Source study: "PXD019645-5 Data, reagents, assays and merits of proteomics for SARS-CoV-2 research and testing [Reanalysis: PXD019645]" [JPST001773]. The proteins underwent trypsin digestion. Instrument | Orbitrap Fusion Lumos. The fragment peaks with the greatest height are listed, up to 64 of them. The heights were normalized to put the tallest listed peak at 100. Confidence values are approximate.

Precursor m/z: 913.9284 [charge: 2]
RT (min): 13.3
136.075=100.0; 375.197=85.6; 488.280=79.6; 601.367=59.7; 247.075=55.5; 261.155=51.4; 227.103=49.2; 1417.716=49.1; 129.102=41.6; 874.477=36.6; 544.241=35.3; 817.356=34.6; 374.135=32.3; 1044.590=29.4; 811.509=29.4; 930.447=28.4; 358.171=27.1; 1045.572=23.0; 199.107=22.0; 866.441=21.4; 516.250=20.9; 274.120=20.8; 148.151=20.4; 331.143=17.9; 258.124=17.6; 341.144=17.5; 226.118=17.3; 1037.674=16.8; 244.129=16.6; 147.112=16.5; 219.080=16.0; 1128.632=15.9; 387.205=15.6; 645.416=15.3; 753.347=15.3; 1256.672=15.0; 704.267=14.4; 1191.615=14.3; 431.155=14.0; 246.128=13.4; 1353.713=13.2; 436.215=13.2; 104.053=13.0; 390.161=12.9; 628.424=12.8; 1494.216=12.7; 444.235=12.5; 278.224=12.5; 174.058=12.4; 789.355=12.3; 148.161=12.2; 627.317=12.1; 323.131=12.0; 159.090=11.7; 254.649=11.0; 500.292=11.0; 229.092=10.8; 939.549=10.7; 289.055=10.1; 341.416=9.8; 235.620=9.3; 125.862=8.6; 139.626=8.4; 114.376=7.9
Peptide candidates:
1. MDYPEM(ox)GLC(cam)IIINNK (uncertain, 50%)
2. MDYPEM(ox)GIC(cam)IIINNK (uncertain, 50%)
Observed mass: 1825.842 Da
Matched peaks, taking the likeliest candidate:
147.112 y_1
261.155 y_2
375.197 y_3
488.280 y_4
601.367 y_5
874.477 y_7
1044.590 y_9
1191.615 y_10
1417.716 y_12
247.075 b_2
129.102 y_1-H2O
244.129 y_2-NH3
358.171 y_3-NH3
1353.713 y_12-CH4SO
219.080 a_2
199.107 internal PE-CO
227.103 internal PE
229.092 internal NN
246.128 internal LC(cam)-CO
274.120 internal LC(cam)
331.143 internal GLC(cam)
374.135 internal PEM(ox)
387.205 internal LC(cam)I
431.155 internal PEM(ox)G
500.292 internal LC(cam)II
544.241 internal PEM(ox)GL
704.267 internal PEM(ox)GLC(cam)
104.053 imm M
136.075 imm Y